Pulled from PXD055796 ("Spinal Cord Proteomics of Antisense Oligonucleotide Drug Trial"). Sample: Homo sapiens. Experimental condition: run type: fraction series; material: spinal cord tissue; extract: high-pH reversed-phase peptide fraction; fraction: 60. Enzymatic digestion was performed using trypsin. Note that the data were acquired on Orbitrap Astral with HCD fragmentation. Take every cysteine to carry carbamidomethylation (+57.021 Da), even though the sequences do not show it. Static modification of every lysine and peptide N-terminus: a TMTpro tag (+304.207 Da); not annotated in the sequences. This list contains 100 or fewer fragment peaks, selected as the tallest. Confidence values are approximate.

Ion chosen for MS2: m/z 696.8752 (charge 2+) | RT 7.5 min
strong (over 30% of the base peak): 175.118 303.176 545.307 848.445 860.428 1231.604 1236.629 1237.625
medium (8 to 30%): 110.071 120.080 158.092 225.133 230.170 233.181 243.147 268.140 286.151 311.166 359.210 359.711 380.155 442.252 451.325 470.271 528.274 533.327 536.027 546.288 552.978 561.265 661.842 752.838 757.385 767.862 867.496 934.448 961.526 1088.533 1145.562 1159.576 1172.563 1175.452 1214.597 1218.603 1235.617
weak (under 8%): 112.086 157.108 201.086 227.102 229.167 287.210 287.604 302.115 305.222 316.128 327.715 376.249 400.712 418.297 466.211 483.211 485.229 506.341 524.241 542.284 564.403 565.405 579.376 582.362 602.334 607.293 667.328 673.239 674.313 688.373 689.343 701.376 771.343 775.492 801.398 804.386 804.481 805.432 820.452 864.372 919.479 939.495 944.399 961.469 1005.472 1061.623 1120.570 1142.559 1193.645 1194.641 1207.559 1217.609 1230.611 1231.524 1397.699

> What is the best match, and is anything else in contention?
1. LDWELEQR - 0.99

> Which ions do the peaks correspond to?
112.086 R-NH3 immonium
157.108 y1-H2O
158.092 y1-NH3
175.118 y1
286.151 y2-NH3
303.176 y2
418.297 b1
528.274 y4-NH3
533.327 b2
545.307 y4
820.452 a4
848.445 b4
860.428 y6
961.526 b5

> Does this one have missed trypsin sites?
There are none.

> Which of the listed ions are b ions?
b1, b2, b4 and b5.